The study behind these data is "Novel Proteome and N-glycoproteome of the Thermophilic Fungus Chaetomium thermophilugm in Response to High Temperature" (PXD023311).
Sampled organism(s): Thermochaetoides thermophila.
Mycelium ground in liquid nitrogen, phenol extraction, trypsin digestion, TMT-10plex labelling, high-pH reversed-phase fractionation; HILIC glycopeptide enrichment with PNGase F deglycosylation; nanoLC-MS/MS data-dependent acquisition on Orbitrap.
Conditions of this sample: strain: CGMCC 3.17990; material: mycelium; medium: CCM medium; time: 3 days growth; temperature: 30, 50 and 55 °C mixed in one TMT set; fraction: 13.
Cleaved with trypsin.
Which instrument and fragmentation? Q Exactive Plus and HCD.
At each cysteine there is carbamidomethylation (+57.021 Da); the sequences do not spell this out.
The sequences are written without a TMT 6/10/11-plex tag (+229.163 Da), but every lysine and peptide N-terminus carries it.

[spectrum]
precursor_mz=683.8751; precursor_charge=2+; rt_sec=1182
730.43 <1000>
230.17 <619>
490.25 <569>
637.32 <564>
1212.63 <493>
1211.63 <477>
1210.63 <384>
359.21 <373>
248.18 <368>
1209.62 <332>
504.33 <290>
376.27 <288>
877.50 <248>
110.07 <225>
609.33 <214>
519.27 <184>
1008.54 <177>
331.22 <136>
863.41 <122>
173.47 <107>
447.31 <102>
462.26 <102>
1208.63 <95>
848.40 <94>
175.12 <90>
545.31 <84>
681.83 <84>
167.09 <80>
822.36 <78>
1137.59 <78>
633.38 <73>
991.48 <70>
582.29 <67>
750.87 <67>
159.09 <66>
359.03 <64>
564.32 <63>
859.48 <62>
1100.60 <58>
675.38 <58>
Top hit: EMFPEGAK, 99%
Mods: only the fixed ones
Calculated monoisotopic mass: 1365.7368 Da
Error: -0.9 ppm
Explained intensity: 58%
Bond coverage: 7 of 7
Protein match: Aldehyde dehydrogenase (CTHT_0045070, G0S999)
Taxon: Chaetomium thermophilum
Order not fixed by the main ion series: none
Peak annotations: 376.27 -> y1 +K, 447.31 -> y2 +A, 504.33 -> y3 +G, 633.38 -> y4 +E, 730.43 -> y5 +P, 877.50 -> y6 +F, 1008.54 -> y7 +M, 359.21 -> b1 +E, 490.25 -> b2 +M, 637.32 -> b3 +F, 863.41 -> b5 +PE, 991.48 -> b7 +GA, 859.48 -> y6-H2O, 331.22 -> a1, 462.26 -> a2, 609.33 -> a3, 230.17 -> whole tag